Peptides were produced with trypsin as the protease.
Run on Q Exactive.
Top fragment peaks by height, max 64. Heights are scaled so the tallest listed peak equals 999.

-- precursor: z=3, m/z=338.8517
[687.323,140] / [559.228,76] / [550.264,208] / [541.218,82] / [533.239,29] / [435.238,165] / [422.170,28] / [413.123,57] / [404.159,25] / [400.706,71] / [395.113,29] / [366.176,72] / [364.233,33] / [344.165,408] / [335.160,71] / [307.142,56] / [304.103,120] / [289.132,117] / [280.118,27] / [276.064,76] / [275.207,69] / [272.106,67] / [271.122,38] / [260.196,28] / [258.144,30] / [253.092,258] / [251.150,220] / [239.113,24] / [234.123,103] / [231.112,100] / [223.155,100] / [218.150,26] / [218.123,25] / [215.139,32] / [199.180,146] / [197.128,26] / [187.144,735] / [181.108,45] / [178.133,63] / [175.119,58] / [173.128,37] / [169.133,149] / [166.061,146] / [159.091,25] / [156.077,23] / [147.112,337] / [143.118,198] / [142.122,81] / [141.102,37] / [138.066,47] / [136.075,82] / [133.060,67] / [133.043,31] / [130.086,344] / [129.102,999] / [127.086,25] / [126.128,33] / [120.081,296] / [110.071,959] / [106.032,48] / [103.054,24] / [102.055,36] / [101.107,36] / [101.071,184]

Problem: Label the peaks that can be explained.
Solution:
ion	m/z
imm(K)	101.107
imm(H)	110.071
y1-H2O	129.102
y1-NH3	130.086
imm(C(cam))	133.043
y1	147.112
a2	187.144
b2-H2O	197.128
b2	215.139
y3²⁺	218.123
internal LH-CO	223.155
internal LH	251.150
internal HD	253.092
y2	275.207
internal DC(+57.02)	276.064
internal C(+57.02)K	289.132
y5-H2O²⁺	335.160
y5²⁺	344.165
internal LLH	364.233
internal LHD	366.176
y6²⁺	400.706
internal DC(+57.02)K	404.159
internal HDC(+57.02)	413.123
y3	435.238
y4-NH3	533.239
internal HDC(+57.02)K	541.218
y4	550.264
y5	687.323

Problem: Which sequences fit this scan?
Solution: {"TLLHDC(+57.02)KK": "99%"}

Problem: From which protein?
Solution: Cytosolic non-specific dipeptidase (CNDP2, F7B5P1), residues 295 to 302; number of other genes with the same peptide: 1.